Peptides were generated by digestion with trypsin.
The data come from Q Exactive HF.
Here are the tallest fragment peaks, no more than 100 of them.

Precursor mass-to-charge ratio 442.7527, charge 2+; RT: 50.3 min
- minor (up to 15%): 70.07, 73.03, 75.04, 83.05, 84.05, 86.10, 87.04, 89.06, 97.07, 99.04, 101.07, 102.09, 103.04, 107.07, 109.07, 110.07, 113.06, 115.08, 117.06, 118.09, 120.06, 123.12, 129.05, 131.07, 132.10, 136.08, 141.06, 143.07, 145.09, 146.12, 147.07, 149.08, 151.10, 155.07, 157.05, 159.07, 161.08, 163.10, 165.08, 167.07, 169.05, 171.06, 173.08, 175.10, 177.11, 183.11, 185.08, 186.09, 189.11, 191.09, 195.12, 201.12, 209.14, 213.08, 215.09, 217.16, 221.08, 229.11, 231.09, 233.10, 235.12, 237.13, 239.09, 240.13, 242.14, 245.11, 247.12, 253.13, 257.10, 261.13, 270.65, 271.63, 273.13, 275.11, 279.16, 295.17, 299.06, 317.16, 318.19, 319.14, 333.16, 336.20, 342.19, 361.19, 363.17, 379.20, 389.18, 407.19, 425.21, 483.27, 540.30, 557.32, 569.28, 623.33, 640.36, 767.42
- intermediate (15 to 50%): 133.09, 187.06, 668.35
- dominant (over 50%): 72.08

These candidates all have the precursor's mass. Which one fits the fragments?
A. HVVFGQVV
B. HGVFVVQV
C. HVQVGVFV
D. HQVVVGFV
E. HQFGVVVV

HVVFGQVV, labeled A.

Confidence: highly likely, 95%
What each peak is: {"immonium V": 72.08, "b6": 668.35, "y1": 118.09, "b2": 237.13, "immonium Q-NH3": 84.05, "b3": 336.20, "immonium H": 110.07, "b5": 540.30, "y2": 217.16, "a2": 209.14, "b4": 483.27, "b3-H2O": 318.19, "immonium Q": 101.07, "a6": 640.36, "b5^2+": 270.65, "b7": 767.42, "int(FGQ)": 333.16, "b4^2+": 242.14}